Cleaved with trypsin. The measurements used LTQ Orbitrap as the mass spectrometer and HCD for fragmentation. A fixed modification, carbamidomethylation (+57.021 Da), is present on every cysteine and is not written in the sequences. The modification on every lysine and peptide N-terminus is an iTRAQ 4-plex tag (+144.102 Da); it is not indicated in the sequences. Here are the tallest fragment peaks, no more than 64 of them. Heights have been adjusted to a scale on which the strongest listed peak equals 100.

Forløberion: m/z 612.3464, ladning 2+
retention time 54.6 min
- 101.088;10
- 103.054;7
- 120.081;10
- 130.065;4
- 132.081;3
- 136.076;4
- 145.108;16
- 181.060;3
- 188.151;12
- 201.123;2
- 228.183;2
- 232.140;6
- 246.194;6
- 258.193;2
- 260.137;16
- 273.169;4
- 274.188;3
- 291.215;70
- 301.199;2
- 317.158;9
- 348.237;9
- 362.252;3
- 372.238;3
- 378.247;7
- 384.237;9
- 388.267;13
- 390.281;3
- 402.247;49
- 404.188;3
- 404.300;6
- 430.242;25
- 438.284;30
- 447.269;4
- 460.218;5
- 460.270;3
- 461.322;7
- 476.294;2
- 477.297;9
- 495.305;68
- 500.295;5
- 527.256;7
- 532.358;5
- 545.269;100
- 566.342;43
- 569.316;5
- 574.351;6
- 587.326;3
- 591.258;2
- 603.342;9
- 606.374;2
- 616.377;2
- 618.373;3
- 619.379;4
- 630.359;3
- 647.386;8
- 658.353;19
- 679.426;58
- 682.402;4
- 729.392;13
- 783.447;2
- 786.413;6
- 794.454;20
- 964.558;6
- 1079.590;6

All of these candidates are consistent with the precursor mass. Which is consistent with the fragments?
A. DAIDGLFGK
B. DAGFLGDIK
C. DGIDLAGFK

Pick C, DGIDLAGFK. Matches among the b and y ions: 7 for A, 5 for B and 14 for C.

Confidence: secure, 99%
Peak labels: imm. F at 120.081, cleaved tag at 145.108, a1 at 232.140, b1 at 260.137, y1-NH3 at 274.188, y1 at 291.215, b2 at 317.158, a3 at 402.247, b3 at 430.242, y2 at 438.284, y3-H2O at 477.297, y3 at 495.305, b4-H2O at 527.256, b4 at 545.269, y4 at 566.342, p-H2O^2 at 603.342, a5 at 630.359, b5 at 658.353, y5 at 679.426, b6 at 729.392, b7 at 786.413, y6 at 794.454, y8 at 964.558